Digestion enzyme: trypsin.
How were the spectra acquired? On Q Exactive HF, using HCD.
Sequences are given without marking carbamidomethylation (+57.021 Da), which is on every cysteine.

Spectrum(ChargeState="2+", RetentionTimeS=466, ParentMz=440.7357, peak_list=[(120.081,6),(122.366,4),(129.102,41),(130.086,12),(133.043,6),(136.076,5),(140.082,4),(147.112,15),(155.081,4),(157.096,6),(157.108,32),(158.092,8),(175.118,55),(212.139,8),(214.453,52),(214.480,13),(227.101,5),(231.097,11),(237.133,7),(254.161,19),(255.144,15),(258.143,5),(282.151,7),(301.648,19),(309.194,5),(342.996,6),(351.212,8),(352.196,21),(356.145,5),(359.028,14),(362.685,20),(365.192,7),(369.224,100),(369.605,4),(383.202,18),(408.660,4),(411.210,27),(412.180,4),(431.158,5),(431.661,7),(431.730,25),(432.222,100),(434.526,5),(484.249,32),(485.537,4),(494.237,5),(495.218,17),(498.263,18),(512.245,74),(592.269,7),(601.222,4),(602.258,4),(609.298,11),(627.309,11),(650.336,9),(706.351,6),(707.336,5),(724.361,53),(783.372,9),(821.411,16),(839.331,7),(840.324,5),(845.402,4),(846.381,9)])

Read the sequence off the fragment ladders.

The precursor sits at m/z 440.7357 with charge 2+, so the neutral mass is 879.457 Da.

y series, read from the C-terminus, beginning at water plus a proton (19.018):
y1 175.118: +156.100 = R
y3 369.224: +194.106 = tentatively P + P
y4 498.263: +129.039 = E
y5 627.309: +129.046 = E
y6 724.361: +97.052 = P
The last y ion falls 156.10 short of MH+, which corresponds to R

The b ladder begins at 1.007 (a proton) and is read from the N-terminus:
b2 254.161: +253.154 = a gap that fits P + R (order open)
b3 383.202: +129.041 = E
b4 512.245: +129.043 = E
b5 609.298: +97.053 = P
b6 706.351: +97.053 = P
What remains between the final b ion and the whole peptide (MH+, less water)? 156.10 = R

Peptide matched to the spectrum: RPEEPPR, computed mass 879.456 Da.

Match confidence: 0.99
Annotated peaks: y(1)-H2O (157.11), y(1)-NH3 (158.09), y(1) (175.12), int(PE) (227.10), b(2)-NH3 (237.13), b(2) (254.16), y(2)-NH3 (255.14), y(3)-H2O (351.21), y(3)-NH3 (352.20), int(PEE) (356.15), y(6)^2 (362.69), b(3)-H2O (365.19), y(3) (369.22), b(3) (383.20), prec-H2O^2 (431.73), prec-NH3^2 (432.22), a(4) (484.25), b(4)-H2O (494.24), b(4)-NH3 (495.22), y(4) (498.26), b(4) (512.25), b(5)-NH3 (592.27), b(5) (609.30), y(5) (627.31), b(6) (706.35), y(6)-NH3 (707.34), y(6) (724.36)